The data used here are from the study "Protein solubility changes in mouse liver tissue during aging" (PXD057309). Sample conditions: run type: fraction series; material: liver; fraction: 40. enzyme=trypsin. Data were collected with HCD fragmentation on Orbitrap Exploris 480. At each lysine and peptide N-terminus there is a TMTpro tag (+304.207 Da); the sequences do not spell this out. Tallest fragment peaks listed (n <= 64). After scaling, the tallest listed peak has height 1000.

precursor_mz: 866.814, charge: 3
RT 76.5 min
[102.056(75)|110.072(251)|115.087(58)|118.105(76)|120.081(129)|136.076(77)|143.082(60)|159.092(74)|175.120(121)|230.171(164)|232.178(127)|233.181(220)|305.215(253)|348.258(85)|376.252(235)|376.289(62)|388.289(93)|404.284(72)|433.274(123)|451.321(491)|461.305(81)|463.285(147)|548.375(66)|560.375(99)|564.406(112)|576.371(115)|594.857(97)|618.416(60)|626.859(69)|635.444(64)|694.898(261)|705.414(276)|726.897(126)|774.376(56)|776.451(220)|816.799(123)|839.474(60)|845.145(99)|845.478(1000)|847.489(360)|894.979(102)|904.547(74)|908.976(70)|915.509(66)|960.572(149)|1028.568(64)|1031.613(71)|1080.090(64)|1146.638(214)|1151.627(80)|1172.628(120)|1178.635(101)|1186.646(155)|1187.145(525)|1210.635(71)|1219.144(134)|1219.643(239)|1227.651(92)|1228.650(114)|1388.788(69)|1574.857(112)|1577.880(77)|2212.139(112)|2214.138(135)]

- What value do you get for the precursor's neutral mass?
  2597.420 Da = 3 × (m/z − 1.00728).

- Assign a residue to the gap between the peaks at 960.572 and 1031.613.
  Here the gap is 71.041, a match for alanine (A) with its residue mass of 71.037.

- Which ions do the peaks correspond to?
  845.478 precursor-CH4SO^3; 451.321 y1; 847.489 b6; 705.414 b4; 694.898 y10-CH4SO^2; 305.215 intact tag; 376.252 b1; 776.451 b5; 1146.638 b9; 960.572 b7; 463.285 b2; 726.897 y10^2; 576.371 b3; 564.406 y2; 1574.857 y12-CH4SO; 594.857 y8-CH4SO^2; 348.258 a1; 102.056 imm(E); 904.547 y6-CH4SO; 1031.613 b8; 908.976 b15^2; 1388.788 y10-CH4SO; 626.859 y8^2; 548.375 a3; 635.444 y3; 618.416 y3-NH3

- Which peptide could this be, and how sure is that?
  ASLEAAIADAEQRGEM[Oxidation]AIK (99%)

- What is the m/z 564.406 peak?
  The identity of the m/z 564.406 peak is y2: the last 2 residues (IK), charge 1+.

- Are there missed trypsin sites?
  1 (after R13).

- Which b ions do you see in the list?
  b1, b2, b3, b4, b5, b6, b7, b8, b9 and b15.